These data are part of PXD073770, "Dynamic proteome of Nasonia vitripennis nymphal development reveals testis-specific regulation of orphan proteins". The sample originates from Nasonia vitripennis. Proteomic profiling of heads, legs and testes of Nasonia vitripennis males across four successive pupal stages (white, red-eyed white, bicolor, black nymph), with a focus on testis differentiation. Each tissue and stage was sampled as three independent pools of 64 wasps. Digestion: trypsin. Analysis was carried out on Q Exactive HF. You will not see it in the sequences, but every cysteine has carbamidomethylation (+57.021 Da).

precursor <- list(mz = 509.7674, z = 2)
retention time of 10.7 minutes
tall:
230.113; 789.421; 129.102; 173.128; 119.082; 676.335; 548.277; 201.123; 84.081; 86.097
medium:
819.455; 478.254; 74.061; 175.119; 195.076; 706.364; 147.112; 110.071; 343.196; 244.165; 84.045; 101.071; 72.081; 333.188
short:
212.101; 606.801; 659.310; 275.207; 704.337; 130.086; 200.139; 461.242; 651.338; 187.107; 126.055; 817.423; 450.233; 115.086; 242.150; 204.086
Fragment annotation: 175.12 (y1 +R); 333.19 (y3 +SA); 461.24 (y4 +Q); 548.28 (y5 +S); 676.34 (y6 +Q); 789.42 (y7 +L); 230.11 (b2 +TQ); 343.20 (b3 +L); 659.31 (y6-NH3); 450.23 (y8-H2O++); 212.10 (b2-H2O); 74.06 (a1); 242.15 (int QL); 84.05 (imm Q-NH3); 86.10 (imm L/I); 101.07 (imm Q)
Best candidate: TQLQSQSAR (99%)
Modifications: none | Monoisotopic mass: 1017.5203 Da | Intensity explained: 47% | Bonds covered: 6 of 8 | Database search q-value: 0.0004 | Protein: Uncharacterized protein (A0A7M7IUH8) | Residues: 461-469 | Organism: Nasonia vitripennis | Observed mass: 1017.520 Da | Order not fixed by the main ion series: T1-Q2, S7-A8